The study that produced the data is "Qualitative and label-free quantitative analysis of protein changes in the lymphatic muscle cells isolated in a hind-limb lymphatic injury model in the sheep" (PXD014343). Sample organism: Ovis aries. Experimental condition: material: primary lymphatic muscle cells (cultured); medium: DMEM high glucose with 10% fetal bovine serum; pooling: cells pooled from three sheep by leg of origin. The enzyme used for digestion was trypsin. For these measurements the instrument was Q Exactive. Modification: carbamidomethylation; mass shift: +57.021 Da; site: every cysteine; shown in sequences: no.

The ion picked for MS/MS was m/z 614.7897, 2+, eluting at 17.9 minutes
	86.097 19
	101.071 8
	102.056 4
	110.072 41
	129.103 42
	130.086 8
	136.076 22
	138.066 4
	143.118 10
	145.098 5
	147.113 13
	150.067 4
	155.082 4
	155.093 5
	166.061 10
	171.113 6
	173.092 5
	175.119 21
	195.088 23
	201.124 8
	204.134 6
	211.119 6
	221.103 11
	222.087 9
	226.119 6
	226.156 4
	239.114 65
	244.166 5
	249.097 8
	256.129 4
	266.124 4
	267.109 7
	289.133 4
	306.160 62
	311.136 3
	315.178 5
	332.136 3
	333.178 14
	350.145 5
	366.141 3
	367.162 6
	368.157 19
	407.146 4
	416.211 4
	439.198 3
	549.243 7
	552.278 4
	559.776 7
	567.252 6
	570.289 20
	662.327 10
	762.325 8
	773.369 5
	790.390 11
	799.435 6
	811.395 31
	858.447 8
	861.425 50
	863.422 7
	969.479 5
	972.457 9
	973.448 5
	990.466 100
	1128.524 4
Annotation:
- y1, 175.12
- y2, 306.16
- y4, 549.24
- y5, 662.33
- y6, 790.39
- y7, 861.43
- y8, 990.47
- b2, 239.11
- b3, 368.16
- b4, 439.20
- b5, 567.25
- y2-NH3, 289.13
- y8-H2O, 972.46
- y8-NH3, 973.45
- b2-H2O, 221.10
- b3-H2O, 350.15
- a2, 211.12
- internal HE-H2O, 249.10
- internal HE, 267.11
- imm L/I, 86.10
- imm Q, 101.07
- imm E, 102.06
- imm H, 110.07
Likeliest peptide: THEAQIQDMR
Match probability: 0.99
Chemical formula: C49H81N17O18S
Mass error: -1.4 ppm
Explained intensity: 58%
Bond coverage: 7 of 9
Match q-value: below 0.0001
Residues the ladder does not order: T1-H2, Q7-D8